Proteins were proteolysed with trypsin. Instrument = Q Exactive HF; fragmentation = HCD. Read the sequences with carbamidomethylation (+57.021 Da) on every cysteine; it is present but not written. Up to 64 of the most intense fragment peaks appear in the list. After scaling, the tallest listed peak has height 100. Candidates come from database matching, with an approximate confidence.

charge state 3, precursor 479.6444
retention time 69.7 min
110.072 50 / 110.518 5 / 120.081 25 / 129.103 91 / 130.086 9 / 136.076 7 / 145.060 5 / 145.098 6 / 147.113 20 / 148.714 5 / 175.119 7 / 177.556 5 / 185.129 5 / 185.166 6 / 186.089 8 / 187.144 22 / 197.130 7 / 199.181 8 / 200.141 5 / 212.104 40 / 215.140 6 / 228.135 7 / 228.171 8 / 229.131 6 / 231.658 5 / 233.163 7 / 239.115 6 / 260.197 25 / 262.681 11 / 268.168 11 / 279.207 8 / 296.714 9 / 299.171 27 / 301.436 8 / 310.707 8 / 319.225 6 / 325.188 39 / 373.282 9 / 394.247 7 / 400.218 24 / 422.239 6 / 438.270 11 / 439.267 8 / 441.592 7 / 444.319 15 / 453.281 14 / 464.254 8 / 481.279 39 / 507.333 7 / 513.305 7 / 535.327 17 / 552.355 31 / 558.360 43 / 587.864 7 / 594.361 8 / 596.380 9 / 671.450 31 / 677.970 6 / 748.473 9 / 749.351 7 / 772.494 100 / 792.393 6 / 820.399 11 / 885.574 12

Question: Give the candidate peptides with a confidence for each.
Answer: VKPNLLTLNAILK
Conf.: very high
Also possible: -

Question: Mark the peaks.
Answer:
* 129.103 = y1-H2O
* 130.086 = y1-NH3
* 147.113 = y1
* 187.144 = y3 2+
* 228.171 = b2
* 260.197 = y2
* 268.168 = b5-NH3 2+
* 299.171 = int(LNA)
* 325.188 = int(PNL)
* 373.282 = y3
* 400.218 = int(TLNA)
* 422.239 = b4-NH3
* 438.270 = int(PNLL)
* 439.267 = b4
* 444.319 = y4
* 453.281 = int(KPNL)
* 535.327 = b5-NH3
* 552.355 = b5
* 558.360 = y5
* 596.380 = y11-H2O 2+
* 671.450 = y6
* 748.473 = b7-H2O
* 772.494 = y7
* 885.574 = y8